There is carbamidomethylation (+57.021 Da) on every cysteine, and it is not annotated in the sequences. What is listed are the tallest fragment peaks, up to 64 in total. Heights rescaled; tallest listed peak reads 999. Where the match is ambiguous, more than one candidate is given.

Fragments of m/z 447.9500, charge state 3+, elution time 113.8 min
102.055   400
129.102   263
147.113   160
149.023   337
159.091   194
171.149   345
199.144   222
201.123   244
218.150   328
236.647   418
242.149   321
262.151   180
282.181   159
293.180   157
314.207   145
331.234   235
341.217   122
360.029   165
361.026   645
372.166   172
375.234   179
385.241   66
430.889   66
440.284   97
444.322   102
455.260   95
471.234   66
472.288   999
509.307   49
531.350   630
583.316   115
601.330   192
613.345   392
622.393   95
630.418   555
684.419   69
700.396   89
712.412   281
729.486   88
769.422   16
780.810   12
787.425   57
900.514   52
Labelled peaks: 147.113 = y1; 218.150 = y2; 331.234 = y3; 444.322 = y4; 531.350 = y5; 630.418 = y6; 729.486 = y7; 613.345 = b5; 712.412 = b6; 129.102 = y1-H2O; 201.123 = y2-NH3; 314.207 = y3-NH3; 684.419 = a6; 372.166 = internal QGW; 385.241 = internal SLLA; 471.234 = internal QGWV; 159.091 = immonium W
Match: KIQGWVVSLLAK
How sure: 0.90
Calculated monoisotopic mass: 1340.8180 Da
Precursor mass error: +7.6 ppm
Share of listed intensity explained: 42%
Bond coverage: 7 of 11
Taxon: Caenorhabditis elegans
Precursor neutral mass: 1340.828 Da
Order not shown by the fragments: K1-W5
Apparently also in the isolation window: VVLQLSVEPLSR, charge 3, m/z 447.27; its peaks: 199.144 = b2; 262.151 = y2; 375.234 = y3; 440.284 = b4; 472.288 = y4; 601.330 = y5; 700.396 = y6; 787.425 = y7; 900.514 = y8

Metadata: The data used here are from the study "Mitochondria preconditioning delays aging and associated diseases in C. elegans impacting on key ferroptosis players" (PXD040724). Sample source (organism): Caenorhabditis elegans. Experimental condition: material: whole worms; extract: tryptic digest of worm lysate. Protein cleavage by trypsin. Mass spectrometer: Q Exactive.